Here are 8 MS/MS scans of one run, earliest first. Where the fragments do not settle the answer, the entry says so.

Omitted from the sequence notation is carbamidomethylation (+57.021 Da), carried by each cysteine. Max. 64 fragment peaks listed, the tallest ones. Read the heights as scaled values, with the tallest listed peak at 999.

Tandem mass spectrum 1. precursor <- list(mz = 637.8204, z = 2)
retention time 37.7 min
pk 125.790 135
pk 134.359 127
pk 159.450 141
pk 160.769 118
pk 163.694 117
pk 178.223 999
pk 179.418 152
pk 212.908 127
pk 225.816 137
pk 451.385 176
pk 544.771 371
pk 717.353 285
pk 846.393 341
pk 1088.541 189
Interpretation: SVK(+114.04)EAEDNIR (fairly confident)
PTMs: a diglycine remnant of ubiquitin on K3
Observed mass: 1273.626 Da
Matched peaks:
- 544.77: y8^2
- 717.35: y6
- 846.39: y7
- 1088.54: y8

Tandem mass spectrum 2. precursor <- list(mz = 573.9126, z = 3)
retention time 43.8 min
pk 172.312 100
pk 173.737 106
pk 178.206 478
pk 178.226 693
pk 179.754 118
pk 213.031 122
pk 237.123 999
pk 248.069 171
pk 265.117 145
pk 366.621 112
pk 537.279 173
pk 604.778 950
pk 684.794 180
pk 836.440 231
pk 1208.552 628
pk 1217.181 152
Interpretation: TYSCPDCGK(+114.04)TFNR (fairly confident)
PTMs: a diglycine remnant of ubiquitin on K9
Observed mass: 1718.716 Da
Matched peaks:
- 237.12: a2
- 248.07: internal SC
- 265.12: b2
- 537.28: y4
- 604.78: y9^2
- 684.79: y10^2
- 836.44: y6
- 1208.55: y9

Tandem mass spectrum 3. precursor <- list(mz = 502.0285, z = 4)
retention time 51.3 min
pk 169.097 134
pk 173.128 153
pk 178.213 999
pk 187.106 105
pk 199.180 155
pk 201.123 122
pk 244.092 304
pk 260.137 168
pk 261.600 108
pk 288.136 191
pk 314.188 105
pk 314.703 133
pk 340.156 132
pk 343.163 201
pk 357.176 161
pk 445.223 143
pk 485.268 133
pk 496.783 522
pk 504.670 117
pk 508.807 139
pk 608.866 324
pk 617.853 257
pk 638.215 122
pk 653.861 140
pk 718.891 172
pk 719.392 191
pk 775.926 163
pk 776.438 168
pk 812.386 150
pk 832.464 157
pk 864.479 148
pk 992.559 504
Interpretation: VDQIIMAK(+114.04)PAGGPKPPSGK (fairly confident)
PTMs: a diglycine remnant of ubiquitin on K8
Observed mass: 2004.085 Da
Matched peaks:
- 187.11: a2
- 343.16: b3
- 445.22: internal MAK(+114.04)
- 496.78: y11^2
- 617.85: y12^2
- 718.89: y14^2
- 719.39: y14^2 iso1
- 992.56: y11

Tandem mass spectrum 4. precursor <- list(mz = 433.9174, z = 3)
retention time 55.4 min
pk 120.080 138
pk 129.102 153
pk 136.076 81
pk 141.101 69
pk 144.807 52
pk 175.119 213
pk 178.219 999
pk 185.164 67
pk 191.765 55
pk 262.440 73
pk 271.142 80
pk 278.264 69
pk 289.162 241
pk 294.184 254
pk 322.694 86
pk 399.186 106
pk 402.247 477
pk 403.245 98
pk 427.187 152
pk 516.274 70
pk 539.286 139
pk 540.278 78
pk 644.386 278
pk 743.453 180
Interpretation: QSDLLVK(+114.04)LNR (confident)
PTMs: a diglycine remnant of ubiquitin on K7
Observed mass: 1298.730 Da
Matched peaks:
- 175.12: y1
- 289.16: y2
- 322.69: y4^2
- 402.25: y3
- 427.19: b4-NH3
- 539.29: b5-H2O
- 644.39: y4
- 743.45: y5

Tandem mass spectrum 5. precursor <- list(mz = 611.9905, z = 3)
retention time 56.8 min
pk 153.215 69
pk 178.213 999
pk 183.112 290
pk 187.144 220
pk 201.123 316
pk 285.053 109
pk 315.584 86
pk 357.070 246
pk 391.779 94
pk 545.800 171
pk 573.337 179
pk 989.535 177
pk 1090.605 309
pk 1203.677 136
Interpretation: EVSDSLLTSSK(+114.04)GQLQK (fairly confident)
PTMs: a diglycine remnant of ubiquitin on K11
Observed mass: 1832.950 Da
Matched peaks:
- 201.12: a2
- 545.80: y9^2
- 573.34: y5
- 989.54: y8
- 1090.61: y9
- 1203.68: y10

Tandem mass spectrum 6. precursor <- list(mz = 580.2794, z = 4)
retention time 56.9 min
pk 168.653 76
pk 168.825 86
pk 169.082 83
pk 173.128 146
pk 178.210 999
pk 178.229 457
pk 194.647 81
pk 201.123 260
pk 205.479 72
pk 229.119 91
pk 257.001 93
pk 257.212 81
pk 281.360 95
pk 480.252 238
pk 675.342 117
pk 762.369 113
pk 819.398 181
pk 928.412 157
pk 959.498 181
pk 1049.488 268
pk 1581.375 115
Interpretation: VEGTDGHEAFLLTEGSEEK(+114.04)R (fairly confident)
PTMs: a diglycine remnant of ubiquitin on K19
Observed mass: 2317.088 Da
Matched peaks:
- 201.12: a2
- 229.12: b2
- 675.34: y4
- 762.37: y5
- 819.40: y6
- 1049.49: y8

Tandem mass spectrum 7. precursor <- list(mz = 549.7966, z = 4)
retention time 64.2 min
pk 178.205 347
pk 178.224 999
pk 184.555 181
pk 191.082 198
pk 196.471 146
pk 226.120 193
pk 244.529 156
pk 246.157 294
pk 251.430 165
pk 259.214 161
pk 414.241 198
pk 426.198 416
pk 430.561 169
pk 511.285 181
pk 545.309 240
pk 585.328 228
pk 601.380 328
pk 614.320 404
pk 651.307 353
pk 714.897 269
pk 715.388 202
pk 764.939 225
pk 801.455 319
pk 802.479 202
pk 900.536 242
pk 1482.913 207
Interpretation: EDKAPQVDVDKAVAELK(+114.04)AR (fairly confident)
PTMs: a diglycine remnant of ubiquitin on K17
Observed mass: 2195.157 Da
Matched peaks:
- 246.16: y2
- 426.20: b4-H2O
- 601.38: y4
- 651.31: b6-H2O
- 714.90: y12^2
- 801.46: y6
- 900.54: y7

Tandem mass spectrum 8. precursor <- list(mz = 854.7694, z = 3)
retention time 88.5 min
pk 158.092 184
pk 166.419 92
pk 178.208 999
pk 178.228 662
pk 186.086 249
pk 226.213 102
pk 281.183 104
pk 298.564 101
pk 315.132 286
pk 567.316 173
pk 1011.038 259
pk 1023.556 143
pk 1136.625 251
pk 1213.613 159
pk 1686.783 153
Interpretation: NAELDPVTTEEQVLDVK(+114.04)GYLSK (tentative)
Observed mass: 2561.286 Da
Matched peaks:
- 158.09: a2
- 186.09: b2
- 315.13: b3
- 567.32: y5
- 1023.56: y8
- 1136.63: y9

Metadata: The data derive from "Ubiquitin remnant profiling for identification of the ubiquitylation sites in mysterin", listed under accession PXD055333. The biological material was derived from Homo sapiens. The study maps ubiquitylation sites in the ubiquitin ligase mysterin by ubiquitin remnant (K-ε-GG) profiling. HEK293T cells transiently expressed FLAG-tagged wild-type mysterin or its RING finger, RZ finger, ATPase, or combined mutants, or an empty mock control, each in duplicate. Sample conditions: strain: HEK293T; material: cells; extract: K-ε-GG ubiquitin remnant peptide enrichment. The digest was prepared with trypsin. The fragmentation method was HCD, and the measurements were made on Orbitrap Fusion Lumos.